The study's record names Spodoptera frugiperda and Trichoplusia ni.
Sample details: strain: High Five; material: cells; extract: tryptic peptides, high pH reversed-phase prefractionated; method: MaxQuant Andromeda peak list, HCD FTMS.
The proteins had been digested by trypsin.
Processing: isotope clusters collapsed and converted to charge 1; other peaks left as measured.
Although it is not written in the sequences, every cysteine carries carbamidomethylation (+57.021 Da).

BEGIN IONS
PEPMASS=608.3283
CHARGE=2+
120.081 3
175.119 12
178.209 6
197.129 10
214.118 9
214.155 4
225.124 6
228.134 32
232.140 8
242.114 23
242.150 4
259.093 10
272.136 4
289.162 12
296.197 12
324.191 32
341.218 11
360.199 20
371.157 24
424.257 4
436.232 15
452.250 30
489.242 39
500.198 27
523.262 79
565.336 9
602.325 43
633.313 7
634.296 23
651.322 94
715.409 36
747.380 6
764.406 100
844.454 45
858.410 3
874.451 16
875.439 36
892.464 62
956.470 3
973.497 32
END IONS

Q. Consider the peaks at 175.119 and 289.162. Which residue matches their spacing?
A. The difference is 114.043, which corresponds to asparagine (N), residue mass 114.043.

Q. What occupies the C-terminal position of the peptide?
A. R, that is, arginine.

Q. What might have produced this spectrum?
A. [Gln->pyro-Glu]-QLVQLQSFNR (confident)

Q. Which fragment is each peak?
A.
764.406  y6
651.322  y5
523.262  y4
892.464  y7
875.439  y7-NH3
324.191  b3
228.134  internal VQ
452.250  b4
634.296  y5-NH3
874.451  y7-H2O
436.232  y3
289.162  y2
175.119  y1
296.197  a3
341.218  internal LVQ
197.129  a2
565.336  b5
633.313  y5-H2O
747.380  y6-NH3
225.124  b2
272.136  y2-NH3
424.257  a4
242.150  internal QL
214.155  internal QL-CO
120.081  immonium F

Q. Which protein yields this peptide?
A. Spectrin beta chain, non-erythrocytic 1 (LOC118278469, A0A9R0E5Y1, Spodoptera frugiperda), residues 1324 to 1333 (other genes whose proteins hold it: 2).

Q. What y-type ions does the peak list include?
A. y1, y2, y3, y4, y5, y6 and y7.

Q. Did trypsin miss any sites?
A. No, none.